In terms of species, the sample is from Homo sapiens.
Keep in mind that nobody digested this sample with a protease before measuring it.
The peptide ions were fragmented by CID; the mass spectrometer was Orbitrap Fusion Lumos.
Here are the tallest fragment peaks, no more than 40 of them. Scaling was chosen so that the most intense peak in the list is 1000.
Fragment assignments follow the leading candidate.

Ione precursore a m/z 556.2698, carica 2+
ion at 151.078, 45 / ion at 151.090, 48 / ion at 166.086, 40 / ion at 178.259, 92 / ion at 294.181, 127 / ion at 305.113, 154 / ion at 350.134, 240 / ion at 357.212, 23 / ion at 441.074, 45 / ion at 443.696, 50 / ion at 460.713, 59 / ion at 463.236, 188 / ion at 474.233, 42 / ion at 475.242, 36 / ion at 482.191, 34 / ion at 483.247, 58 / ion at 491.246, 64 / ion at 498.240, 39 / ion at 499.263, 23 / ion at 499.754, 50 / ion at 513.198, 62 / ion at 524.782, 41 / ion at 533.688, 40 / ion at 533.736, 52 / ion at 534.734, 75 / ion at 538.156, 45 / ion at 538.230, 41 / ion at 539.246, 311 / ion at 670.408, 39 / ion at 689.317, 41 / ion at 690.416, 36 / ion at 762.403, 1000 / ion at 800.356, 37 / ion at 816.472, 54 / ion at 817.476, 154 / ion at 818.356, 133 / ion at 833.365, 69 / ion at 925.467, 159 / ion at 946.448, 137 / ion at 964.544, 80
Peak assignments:
166.086: y1
294.181: y2
762.403: y6
925.467: y7
463.236: y7^2+
350.134: b3
689.317: b6
818.356: b7
946.448: b8
Leading candidate: DAYPEIEKF (99%)
Molecular formula: C52H74N10O17; Precursor mass error: +1.5 ppm; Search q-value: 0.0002; Precursor neutral mass: 1110.525 Da; Order taken from the database: D1-A2, P4-I6